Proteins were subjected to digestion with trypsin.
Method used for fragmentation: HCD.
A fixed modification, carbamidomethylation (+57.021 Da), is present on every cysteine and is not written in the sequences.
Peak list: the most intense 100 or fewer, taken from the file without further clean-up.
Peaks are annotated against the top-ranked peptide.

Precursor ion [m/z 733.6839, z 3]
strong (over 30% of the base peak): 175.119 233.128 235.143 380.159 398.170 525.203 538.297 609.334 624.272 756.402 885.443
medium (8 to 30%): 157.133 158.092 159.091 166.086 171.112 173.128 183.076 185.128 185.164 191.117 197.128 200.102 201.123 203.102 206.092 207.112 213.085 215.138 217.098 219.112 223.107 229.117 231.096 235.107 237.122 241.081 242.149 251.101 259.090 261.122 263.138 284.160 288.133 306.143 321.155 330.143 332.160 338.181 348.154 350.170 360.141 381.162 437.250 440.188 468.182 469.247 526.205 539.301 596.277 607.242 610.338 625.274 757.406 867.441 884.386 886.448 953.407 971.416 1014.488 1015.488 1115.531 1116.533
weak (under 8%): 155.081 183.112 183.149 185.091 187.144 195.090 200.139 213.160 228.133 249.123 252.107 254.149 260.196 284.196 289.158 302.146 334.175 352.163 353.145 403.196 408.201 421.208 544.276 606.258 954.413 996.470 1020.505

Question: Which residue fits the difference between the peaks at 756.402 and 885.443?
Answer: The gap amounts to 129.041; the matching residue is glutamate (E) at residue mass 129.043.

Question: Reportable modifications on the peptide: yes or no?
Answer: No, none to report.

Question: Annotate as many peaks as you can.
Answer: y1 = 175.119; y2 = 338.181; y3 = 437.250; y4 = 538.297; y5 = 609.334; y6 = 756.402; y7 = 885.443; y8 = 1014.488; y9 = 1115.531; b4 = 468.182; b5 = 525.203; b6 = 624.272; b8 = 884.386; b9 = 971.416; y1-17 = 158.092; y2-17 = 321.155; y7-18 = 867.441; y8-18 = 996.470; b6-18 = 606.258; b6-17 = 607.242; b7-18^2 = 352.163; b9-18 = 953.407; a4 = 440.188; a6 = 596.277; GVP internal = 254.149; PYS-18 internal = 330.143; PYS internal = 348.154; TEE internal = 360.141; b5 13C = 526.205; y4 13C = 539.301; y5 13C = 610.338; b6 13C = 625.274; y6 13C = 757.406; y7 13C = 886.448; b9-18 13C = 954.413; y8 13C = 1015.488; y9 13C = 1116.533

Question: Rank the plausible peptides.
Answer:
1. SENHGVPYSLTEEFATVYR (99%)